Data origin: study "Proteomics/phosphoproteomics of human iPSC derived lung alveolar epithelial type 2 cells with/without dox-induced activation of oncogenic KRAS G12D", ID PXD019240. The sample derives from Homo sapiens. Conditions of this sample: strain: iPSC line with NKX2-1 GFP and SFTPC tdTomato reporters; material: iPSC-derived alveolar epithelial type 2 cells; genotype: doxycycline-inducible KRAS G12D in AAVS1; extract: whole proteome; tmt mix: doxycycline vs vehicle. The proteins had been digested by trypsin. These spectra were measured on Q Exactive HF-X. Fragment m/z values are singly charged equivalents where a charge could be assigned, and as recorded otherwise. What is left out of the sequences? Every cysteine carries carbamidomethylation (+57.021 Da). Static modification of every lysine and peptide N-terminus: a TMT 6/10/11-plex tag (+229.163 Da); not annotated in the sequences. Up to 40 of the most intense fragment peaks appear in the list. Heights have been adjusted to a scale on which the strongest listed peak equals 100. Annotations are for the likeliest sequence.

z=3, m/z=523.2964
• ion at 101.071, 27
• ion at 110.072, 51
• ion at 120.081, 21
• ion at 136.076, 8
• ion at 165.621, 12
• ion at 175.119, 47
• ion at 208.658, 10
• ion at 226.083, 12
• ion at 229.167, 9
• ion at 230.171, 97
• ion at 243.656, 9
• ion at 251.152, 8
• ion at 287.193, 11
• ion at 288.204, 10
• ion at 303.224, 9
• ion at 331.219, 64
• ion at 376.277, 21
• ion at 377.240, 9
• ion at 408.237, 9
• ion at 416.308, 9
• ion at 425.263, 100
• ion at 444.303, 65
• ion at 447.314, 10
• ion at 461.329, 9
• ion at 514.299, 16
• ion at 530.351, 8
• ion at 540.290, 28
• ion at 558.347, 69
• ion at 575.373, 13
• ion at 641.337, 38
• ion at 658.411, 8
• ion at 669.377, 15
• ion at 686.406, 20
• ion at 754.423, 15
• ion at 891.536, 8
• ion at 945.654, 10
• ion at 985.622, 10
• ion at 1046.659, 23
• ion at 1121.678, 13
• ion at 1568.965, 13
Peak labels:
101.071,imm(Q)
110.072,imm(H)
175.119,y1
230.171,intact tag
251.152,internal HI
288.204,y2
303.224,a1
331.219,b1
408.237,y3-NH3
416.308,a2
425.263,y3
444.303,b2
530.351,a3
540.290,y4
558.347,b3
641.337,y5
658.411,a4
669.377,b4-NH3
686.406,b4
754.423,y6
Ranked matches: {"TLNQQLTN[Deamidated]HIR": "99%"}
PTMs: deamidation on N8
Formula: C64[13C]4H115N20[15N]O21
Bonds covered: 10 of 10
Organism: Homo sapiens
Measured neutral mass: 1566.867 Da
Stretches of unproven order: none